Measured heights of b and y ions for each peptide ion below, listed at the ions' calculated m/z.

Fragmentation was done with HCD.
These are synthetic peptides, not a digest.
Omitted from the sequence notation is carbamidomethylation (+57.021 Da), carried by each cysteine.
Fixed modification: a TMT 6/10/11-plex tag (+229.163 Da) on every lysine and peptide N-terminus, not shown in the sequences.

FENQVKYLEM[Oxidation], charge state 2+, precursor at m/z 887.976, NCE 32
MZ 1480.856 I 1 label b8
MZ 1398.714 I 3 label y9
MZ 1367.772 I 3 label b7
MZ 1269.671 I 3 label y8
MZ 1204.709 I 5 label b6
MZ 1155.628 I 2 label y7
MZ 1027.570 I 3 label y6
MZ 928.501 I 7 label y5
MZ 847.451 I 47 label b5
MZ 805.453 I 100 label b9++
MZ 748.383 I 17 label b4
MZ 740.932 I 63 label b8++
MZ 684.390 I 47 label b7++
MZ 620.324 I 7 label b3
MZ 602.858 I 33 label b6++
MZ 506.281 I 15 label b2
MZ 377.239 I 10 label b1
MZ 166.053 I 2 label y1

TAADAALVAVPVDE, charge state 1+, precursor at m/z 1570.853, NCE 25
MZ 1423.799 I 2 label b13
MZ 1308.772 I 1 label b12
MZ 1112.651 I 100 label b10
MZ 1013.583 I 44 label b9
MZ 942.546 I 37 label b8
MZ 843.477 I 21 label b7
MZ 730.393 I 11 label b6
MZ 659.356 I 4 label b5
MZ 588.319 I 10 label b4
MZ 473.292 I 1 label b3
MZ 459.209 I 3 label y4

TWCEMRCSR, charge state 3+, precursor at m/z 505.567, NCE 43
MZ 998.396 I 1 label y7
MZ 937.411 I 3 label b5
MZ 838.366 I 1 label y6
MZ 806.370 I 18 label b4
MZ 709.323 I 3 label y5
MZ 677.328 I 23 label b3
MZ 670.791 I 10 label b8++
MZ 627.275 I 1 label b7++
MZ 592.742 I 18 label y8++
MZ 547.260 I 7 label b6++
MZ 517.297 I 36 label b2
MZ 499.702 I 10 label y7++
MZ 422.182 I 57 label y3
MZ 419.687 I 5 label y6++
MZ 355.165 I 100 label y5++
MZ 331.218 I 66 label b1
MZ 289.645 I 5 label y4++
MZ 262.151 I 23 label y2
MZ 211.594 I 1 label y3++
MZ 175.119 I 55 label y1

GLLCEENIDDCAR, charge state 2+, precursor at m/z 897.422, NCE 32
MZ 1548.687 I 4 label b11
MZ 1507.652 I 5 label y12
MZ 1394.568 I 18 label y11
MZ 1388.656 I 33 label b10
MZ 1281.483 I 23 label y10
MZ 1273.630 I 34 label b9
MZ 1158.603 I 13 label b8
MZ 1121.453 I 10 label y9
MZ 1045.519 I 26 label b7
MZ 992.410 I 16 label y8
MZ 931.476 I 25 label b6
MZ 863.368 I 19 label y7
MZ 802.433 I 24 label b5
MZ 749.325 I 6 label y6
MZ 673.390 I 19 label b4
MZ 636.241 I 10 label y5
MZ 521.214 I 84 label y4
MZ 513.360 I 38 label b3
MZ 406.187 I 100 label y3
MZ 400.276 I 45 label b2
MZ 287.192 I 24 label b1
MZ 246.156 I 6 label y2
MZ 175.119 I 28 label y1

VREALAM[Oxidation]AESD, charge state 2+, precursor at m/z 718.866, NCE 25
MZ 1216.656 I 2 label b9
MZ 1087.613 I 3 label b8
MZ 1016.576 I 5 label b7
MZ 869.541 I 5 label b6
MZ 823.350 I 2 label y8
MZ 798.503 I 4 label b5
MZ 652.348 I 54 label b10++
MZ 639.229 I 3 label y6
MZ 614.382 I 4 label b3
MZ 608.831 I 100 label b9++
MZ 568.192 I 4 label y5
MZ 544.310 I 15 label b8++
MZ 508.792 I 12 label b7++
MZ 435.274 I 2 label b6++
MZ 421.157 I 3 label y4
MZ 350.119 I 2 label y3
MZ 329.239 I 2 label b1
MZ 221.077 I 11 label y2
MZ 134.045 I 2 label y1

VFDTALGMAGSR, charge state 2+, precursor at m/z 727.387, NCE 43
MZ 1192.623 I 1 label b10
MZ 1125.536 I 34 label y11
MZ 1064.565 I 6 label b8
MZ 978.467 I 17 label y10
MZ 933.524 I 46 label b7
MZ 876.503 I 15 label b6
MZ 863.440 I 100 label y9
MZ 763.419 I 68 label b5
MZ 762.393 I 23 label y8
MZ 692.382 I 43 label b4
MZ 691.356 I 18 label y7
MZ 591.334 I 90 label b3
MZ 578.271 I 26 label y6
MZ 521.250 I 8 label y5
MZ 476.307 I 21 label b2
MZ 390.210 I 23 label y4
MZ 329.239 I 99 label b1
MZ 319.172 I 19 label y3
MZ 262.151 I 10 label y2
MZ 175.119 I 80 label y1

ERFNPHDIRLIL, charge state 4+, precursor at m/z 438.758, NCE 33
MZ 879.541 I 2 label y7
MZ 776.425 I 3 label b4
MZ 754.420 I 1 label b10++
MZ 742.482 I 32 label y6
MZ 627.455 I 24 label y5
MZ 619.828 I 5 label b8++
MZ 563.286 I 60 label b7++
MZ 540.977 I 21 label b11+++
MZ 514.371 I 14 label y4
MZ 505.772 I 13 label b6++
MZ 503.283 I 34 label b10+++
MZ 488.801 I 3 label y8++
MZ 465.588 I 100 label b9+++
MZ 440.274 I 2 label y7++
MZ 437.243 I 47 label b5++
MZ 388.716 I 45 label b4++
MZ 375.859 I 22 label b7+++
MZ 359.213 I 1 label b1
MZ 337.517 I 13 label b6+++
MZ 331.695 I 3 label b3++
MZ 258.161 I 6 label b2++
MZ 245.186 I 2 label y2
MZ 132.102 I 19 label y1

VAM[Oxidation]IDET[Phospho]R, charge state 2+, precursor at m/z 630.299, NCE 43
MZ 904.465 I 3 label b6
MZ 775.422 I 8 label b5
MZ 660.395 I 3 label b4
MZ 547.311 I 18 label b3
MZ 400.276 I 83 label b2
MZ 329.239 I 100 label b1
MZ 175.119 I 66 label y1